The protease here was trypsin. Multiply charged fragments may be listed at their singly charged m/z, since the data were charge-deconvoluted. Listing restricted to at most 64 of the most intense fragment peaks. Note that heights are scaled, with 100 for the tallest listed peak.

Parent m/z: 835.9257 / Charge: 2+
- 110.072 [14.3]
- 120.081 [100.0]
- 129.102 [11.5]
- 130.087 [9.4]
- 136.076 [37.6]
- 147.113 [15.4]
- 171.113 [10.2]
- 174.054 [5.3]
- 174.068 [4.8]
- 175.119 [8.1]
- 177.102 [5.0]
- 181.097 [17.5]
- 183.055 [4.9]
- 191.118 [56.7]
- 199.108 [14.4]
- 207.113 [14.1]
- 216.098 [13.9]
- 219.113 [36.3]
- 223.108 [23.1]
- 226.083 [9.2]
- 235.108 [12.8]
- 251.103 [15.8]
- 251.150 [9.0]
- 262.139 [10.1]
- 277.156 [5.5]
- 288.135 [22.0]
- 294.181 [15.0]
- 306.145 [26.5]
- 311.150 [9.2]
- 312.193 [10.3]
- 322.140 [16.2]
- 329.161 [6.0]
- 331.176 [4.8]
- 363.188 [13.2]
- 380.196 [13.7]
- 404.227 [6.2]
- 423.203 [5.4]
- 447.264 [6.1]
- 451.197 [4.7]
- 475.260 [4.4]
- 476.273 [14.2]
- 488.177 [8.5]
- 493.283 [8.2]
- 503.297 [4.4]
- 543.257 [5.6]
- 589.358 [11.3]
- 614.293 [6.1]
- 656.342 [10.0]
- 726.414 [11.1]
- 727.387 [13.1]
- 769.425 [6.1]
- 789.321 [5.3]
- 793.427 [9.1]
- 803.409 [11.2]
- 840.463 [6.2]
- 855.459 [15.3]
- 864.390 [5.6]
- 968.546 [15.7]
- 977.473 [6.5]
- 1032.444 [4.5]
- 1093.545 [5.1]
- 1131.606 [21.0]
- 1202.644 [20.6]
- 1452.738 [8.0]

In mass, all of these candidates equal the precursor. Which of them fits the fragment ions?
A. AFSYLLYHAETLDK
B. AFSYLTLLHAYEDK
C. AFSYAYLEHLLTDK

Option C: AFSYAYLEHLLTDK. Matches among the b and y ions: 7 for A, 6 for B and 13 for C.

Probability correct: 0.99
Identified fragments:
mz,ion
120.081,imm. F
191.118,a2
136.076,imm. Y
219.113,b2
306.145,b3
223.108,int SY-CO
288.135,b3-H2O
1131.606,y9
1202.644,y10
322.140,int SYA
251.103,int SY
968.546,y8
147.113,y1
855.459,y7
110.072,imm. H
476.273,y4
207.113,int FS-CO
380.196,int LEH
363.188,y3
235.108,int FS
129.102,y1-H2O
589.358,y5
726.414,y6
262.139,y2
130.087,y1-NH3
251.150,int HL
1452.738,y12
543.257,int YLEH
277.156,int YL
451.197,b4-H2O